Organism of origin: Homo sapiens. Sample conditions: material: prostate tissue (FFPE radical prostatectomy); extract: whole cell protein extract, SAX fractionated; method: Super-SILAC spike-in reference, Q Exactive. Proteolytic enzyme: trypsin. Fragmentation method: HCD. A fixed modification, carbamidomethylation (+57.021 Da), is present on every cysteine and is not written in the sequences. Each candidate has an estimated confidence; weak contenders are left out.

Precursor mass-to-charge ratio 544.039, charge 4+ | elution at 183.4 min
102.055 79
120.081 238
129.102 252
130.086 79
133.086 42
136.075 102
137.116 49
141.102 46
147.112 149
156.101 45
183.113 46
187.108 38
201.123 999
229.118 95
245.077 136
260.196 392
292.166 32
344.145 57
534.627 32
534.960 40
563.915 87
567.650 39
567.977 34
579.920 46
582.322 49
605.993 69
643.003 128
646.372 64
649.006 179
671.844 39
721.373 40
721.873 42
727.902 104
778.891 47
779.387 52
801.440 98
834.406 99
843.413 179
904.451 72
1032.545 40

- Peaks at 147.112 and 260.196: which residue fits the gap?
  They sit 113.084 apart, and that matches leucine or isoleucine (L/I) (residue mass 113.084).

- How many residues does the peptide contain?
  18 amino acid residues.

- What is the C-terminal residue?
  Residue: lysine (K).

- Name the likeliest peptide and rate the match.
  #1 DIEDVFYKYGAIRDIDLK (firm, 99%)

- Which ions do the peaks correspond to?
  102.055 is imm E, 120.081 is imm F, 129.102 is y1-H2O, 130.086 is y1-NH3, 136.075 is imm Y, 147.112 is y1, 201.123 is a2, 229.118 is b2, 245.077 is int ED, 260.196 is y2, 292.166 is int YK, 344.145 is int EDV, 534.627 is y13+++, 534.960 is y13+++ isotope, 567.650 is y14+++, 582.322 is y10++, 605.993 is y15+++, 646.372 is y11++, 649.006 is y16+++, 727.902 is y12++, 801.440 is y13++, 834.406 is b14-H2O++, 843.413 is b14++

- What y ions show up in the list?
  y1, y2, y10, y11, y12, y13, y14, y15 and y16.

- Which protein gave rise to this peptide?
  Serine/arginine-rich splicing factor 1 (SRSF1, Q07955), residues 31 to 48.

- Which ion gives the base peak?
  m/z 201.123 is identified as a2, representing the first 2 residues (DI), charge 1+, minus CO.